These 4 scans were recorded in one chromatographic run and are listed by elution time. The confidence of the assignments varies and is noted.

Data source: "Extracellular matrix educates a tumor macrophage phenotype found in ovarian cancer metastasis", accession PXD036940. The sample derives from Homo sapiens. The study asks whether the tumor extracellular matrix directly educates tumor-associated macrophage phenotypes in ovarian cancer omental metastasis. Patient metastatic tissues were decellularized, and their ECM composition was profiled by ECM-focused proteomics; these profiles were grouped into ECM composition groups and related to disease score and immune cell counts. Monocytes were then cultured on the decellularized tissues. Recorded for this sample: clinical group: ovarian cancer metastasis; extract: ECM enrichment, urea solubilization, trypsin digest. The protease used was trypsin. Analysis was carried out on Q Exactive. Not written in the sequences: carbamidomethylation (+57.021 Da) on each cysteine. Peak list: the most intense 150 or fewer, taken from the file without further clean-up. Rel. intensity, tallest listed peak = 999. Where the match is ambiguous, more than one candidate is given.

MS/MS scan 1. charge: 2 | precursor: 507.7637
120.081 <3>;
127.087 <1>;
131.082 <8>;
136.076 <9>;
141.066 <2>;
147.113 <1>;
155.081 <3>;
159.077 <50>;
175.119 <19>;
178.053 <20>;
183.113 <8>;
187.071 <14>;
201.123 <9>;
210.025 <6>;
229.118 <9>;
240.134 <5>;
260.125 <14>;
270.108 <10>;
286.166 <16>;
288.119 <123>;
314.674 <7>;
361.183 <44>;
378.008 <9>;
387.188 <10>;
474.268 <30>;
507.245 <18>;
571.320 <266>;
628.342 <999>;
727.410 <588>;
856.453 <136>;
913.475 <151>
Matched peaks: 175.119 is y1 +R; 361.183 is y3 +GE; 474.268 is y4 +L; 571.320 is y5 +P; 286.166 is y5^2; 628.342 is y6 +G; 314.674 is y6^2; 727.410 is y7 +V; 856.453 is y8 +E; 913.475 is y9 +G; 159.077 is b2 +TG; 288.119 is b3 +E; 387.188 is b4 +V; 141.066 is b2-H2O; 270.108 is b3-H2O; 131.082 is a2; 260.125 is a3; 127.087 is int. GP-CO; 155.081 is int. GP; 187.071 is int. GE; 201.123 is int. EV-CO; 229.118 is int. EV
Top hit: TGEVGPLGER
Chance of being right: 0.99
Formula: C42H71N13O16; Precursor error: -1.3 ppm; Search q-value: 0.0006; From protein: Collagen alpha-3(V) chain (COL5A3, P25940); Residues: 925-934; Organism: Homo sapiens

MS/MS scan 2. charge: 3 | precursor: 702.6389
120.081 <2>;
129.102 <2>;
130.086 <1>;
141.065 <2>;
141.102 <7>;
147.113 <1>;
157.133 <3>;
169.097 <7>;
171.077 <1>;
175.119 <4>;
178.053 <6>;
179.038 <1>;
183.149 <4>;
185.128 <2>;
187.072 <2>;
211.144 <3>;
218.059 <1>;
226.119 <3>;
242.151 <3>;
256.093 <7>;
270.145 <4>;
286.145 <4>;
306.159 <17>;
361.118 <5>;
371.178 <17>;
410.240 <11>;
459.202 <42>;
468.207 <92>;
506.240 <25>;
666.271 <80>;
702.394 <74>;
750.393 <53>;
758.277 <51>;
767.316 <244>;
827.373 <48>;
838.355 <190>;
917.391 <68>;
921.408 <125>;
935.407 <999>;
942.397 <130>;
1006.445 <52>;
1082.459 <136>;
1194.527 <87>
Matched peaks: 175.119 is y1 +R; 306.159 is y2 +M; 506.240 is y4 +AE; 666.271 is y5 +C; 767.316 is y6 +T; 838.355 is y7 +A; 935.407 is y8 +P; 468.207 is y8^2; 1006.445 is y9 +A; 185.128 is b2 +AL; 242.151 is b3 +G; 410.240 is b5 +PA; 827.373 is b9; 942.397 is b10 +D; 917.391 is y8-H2O; 459.202 is y8-H2O^2; 1082.459 is b12-H2O; 157.133 is a2; 141.102 is int. PA-CO; 169.097 is int. PA; 187.072 is int. AD; 218.059 is int. GC; 226.119 is int. GPA; 270.145 is int. PAT; 361.118 is int. CEA
Top hit: ALGPAGCEADASAPATCAEMR
Chance of being right: 0.99
Formula: C83H136N26O32S3; Precursor error: -1.3 ppm; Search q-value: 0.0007; From protein: Agrin (AGRN, O00468); Residues: 885-905; Organism: Homo sapiens

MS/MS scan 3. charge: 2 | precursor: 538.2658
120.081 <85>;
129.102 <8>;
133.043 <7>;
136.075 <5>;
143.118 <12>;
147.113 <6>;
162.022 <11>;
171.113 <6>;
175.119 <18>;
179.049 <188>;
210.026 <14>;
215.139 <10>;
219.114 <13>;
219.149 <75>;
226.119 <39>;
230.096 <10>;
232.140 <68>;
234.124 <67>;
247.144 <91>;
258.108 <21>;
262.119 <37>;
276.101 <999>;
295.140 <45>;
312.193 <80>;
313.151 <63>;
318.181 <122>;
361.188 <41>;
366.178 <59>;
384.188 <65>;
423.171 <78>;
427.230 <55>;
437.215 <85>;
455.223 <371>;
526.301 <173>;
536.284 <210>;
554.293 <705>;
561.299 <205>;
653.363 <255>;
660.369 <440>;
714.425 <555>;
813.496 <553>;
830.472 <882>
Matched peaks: -
Top hit: no reliable match

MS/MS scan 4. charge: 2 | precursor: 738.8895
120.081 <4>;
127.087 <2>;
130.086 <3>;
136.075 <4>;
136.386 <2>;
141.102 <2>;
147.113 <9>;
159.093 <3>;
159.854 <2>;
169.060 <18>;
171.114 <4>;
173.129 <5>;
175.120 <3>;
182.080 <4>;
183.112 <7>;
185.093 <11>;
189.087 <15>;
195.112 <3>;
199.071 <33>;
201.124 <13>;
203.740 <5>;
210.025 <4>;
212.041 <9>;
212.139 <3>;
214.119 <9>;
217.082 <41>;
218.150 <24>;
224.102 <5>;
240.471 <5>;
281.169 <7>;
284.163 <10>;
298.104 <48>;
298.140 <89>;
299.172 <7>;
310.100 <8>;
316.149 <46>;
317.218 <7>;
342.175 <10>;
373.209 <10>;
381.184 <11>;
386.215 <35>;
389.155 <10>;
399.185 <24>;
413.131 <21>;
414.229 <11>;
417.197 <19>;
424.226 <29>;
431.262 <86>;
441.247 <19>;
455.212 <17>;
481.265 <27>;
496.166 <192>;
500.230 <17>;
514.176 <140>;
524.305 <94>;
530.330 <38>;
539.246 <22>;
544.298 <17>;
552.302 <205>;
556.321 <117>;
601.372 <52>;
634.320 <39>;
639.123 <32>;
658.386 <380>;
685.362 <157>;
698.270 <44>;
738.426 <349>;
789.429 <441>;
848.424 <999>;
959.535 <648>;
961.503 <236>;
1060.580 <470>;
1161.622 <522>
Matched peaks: 147.113 is y1 +K; 218.150 is y2 +A; 317.218 is y3 +V; 431.262 is y4 +N; 530.330 is y5 +V; 601.372 is y6 +A; 658.386 is y7 +G; 789.429 is y8 +M; 959.535 is y10 +GL; 1060.580 is y11 +T; 1161.622 is y12 +T; 217.082 is b2 +DT; 316.149 is b3 +V; 417.197 is b4 +T; 130.086 is y1-NH3; 201.124 is y2-NH3; 199.071 is b2-H2O; 298.140 is b3-H2O; 399.185 is b4-H2O; 500.230 is b5-H2O; 189.087 is a2; 171.114 is int. GL; 214.119 is int. VN; 342.175 is int. GAVN; 373.209 is int. TTGL
Top hit: DTVTTGLMGAVNVAK
Chance of being right: 0.99
Formula: C62H109N17O22S; Precursor error: -0.6 ppm; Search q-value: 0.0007; From protein: Perilipin-4 (PLIN4, Q96Q06); Residues: 698-712; Organism: Homo sapiens